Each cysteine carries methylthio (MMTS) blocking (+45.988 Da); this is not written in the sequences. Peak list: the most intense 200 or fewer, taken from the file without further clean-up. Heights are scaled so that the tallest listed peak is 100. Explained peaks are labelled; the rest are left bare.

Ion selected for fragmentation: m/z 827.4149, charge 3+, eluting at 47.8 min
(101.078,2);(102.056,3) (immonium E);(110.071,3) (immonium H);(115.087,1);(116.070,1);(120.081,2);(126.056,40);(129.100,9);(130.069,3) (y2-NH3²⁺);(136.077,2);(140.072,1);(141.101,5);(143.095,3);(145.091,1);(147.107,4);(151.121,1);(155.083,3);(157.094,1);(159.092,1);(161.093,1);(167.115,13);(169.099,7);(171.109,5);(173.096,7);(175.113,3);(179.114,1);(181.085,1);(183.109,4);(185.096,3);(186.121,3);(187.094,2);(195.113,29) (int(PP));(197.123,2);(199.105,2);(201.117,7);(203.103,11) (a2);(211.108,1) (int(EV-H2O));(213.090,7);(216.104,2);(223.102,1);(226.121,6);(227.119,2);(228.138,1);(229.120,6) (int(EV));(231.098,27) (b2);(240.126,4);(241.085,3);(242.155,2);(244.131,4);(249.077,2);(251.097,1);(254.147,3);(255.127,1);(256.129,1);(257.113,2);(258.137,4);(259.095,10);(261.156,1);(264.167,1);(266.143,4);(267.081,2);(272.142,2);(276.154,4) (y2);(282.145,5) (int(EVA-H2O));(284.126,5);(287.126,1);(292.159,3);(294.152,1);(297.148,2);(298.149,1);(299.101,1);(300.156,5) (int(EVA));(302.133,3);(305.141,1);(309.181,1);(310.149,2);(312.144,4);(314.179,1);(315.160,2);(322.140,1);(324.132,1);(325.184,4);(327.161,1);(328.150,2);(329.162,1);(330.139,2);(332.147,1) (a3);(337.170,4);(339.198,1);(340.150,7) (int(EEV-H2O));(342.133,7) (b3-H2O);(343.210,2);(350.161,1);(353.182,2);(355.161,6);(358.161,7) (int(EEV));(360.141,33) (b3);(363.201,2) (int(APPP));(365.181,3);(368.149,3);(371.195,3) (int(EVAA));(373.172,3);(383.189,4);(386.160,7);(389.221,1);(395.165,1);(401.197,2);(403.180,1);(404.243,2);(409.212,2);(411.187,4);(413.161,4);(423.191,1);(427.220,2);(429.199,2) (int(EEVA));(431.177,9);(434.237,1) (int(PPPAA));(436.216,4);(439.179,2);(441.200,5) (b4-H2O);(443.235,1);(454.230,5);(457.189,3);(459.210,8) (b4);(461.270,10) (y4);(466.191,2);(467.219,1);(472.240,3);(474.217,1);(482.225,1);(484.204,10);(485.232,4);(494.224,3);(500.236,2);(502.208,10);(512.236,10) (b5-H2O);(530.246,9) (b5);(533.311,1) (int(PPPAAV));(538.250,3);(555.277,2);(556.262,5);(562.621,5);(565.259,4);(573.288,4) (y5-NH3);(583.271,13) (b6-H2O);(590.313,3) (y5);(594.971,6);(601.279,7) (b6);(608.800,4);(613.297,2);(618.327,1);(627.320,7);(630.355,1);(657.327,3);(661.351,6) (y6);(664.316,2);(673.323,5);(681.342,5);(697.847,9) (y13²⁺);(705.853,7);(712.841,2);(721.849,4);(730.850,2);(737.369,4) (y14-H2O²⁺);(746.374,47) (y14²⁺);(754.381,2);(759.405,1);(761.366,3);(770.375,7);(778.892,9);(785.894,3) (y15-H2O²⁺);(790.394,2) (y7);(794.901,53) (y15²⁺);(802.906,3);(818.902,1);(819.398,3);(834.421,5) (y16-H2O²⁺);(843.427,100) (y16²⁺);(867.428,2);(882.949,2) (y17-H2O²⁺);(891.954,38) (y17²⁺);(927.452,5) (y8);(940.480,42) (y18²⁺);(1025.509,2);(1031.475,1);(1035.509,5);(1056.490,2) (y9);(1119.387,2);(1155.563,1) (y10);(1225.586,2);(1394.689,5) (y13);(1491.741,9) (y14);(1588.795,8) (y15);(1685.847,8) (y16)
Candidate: TEEVAAPPPPPPAAVEHEAEGKEK
Match confidence: 99%
Lower-ranked matches: -
Mods: none | Molecular formula: C109H170N28O38 | Mass error: -0.1 ppm | Cleavages seen: 18 of 23 | Measured neutral mass: 2479.223 Da | Stretches of unproven order: T1-E2, P12-A14, G21-K22, E23-K24

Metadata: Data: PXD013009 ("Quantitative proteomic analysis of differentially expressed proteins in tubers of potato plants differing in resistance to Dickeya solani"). Sample species: Solanum tuberosum. Sample details: material: tuber tissue. The proteins had been digested by trypsin. Measured on Q Exactive.